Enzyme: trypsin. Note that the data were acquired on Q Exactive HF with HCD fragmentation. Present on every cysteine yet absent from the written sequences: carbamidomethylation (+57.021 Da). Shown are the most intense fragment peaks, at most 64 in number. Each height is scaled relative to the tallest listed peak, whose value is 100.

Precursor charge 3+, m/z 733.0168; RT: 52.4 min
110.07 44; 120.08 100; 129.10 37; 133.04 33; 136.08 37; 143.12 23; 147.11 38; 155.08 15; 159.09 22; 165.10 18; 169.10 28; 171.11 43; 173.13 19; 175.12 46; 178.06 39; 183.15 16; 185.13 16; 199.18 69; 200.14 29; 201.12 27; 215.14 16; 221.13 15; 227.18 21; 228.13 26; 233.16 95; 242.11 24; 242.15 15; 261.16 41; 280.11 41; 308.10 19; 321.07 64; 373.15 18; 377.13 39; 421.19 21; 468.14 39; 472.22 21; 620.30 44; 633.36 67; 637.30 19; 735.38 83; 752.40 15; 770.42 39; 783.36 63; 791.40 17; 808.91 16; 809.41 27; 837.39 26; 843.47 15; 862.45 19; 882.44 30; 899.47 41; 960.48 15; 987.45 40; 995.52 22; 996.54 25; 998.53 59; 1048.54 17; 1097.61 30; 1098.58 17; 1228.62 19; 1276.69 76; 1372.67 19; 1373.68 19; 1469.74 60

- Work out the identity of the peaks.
  147.11 y1 +K | 633.36 y5 | 770.42 y6 +H | 899.47 y7 +E | 998.53 y8 +V | 1097.61 y9 +V | 1228.62 y10 +M | 1372.67 y12 +GS | 1469.74 y13 +P | 735.38 y13²⁺ | 808.91 y14²⁺ +F | 261.16 b2 +LF | 421.19 b3 +C | 129.10 y1-H2O | 752.40 y6-H2O | 882.44 y7-NH3 | 233.16 a2 | 242.11 internal-PGS | 468.14 internal-FCC | 472.22 internal-PGSMV | 110.07 immonium H | 120.08 immonium F | 133.04 immonium C(cam) | 809.41 y14²⁺ isotope | 1373.68 y12 isotope

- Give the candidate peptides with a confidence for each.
  LFCCFPGSMVVEHPEFLK (0.99)
Probably co-isolated: AVVQDPALKPLALVYGEATSR (3+, m/z 733.42): 171.11 b2 | 175.12 y1 | 620.30 y6 | 783.36 y7 | 995.52 y9 | 1276.69 y12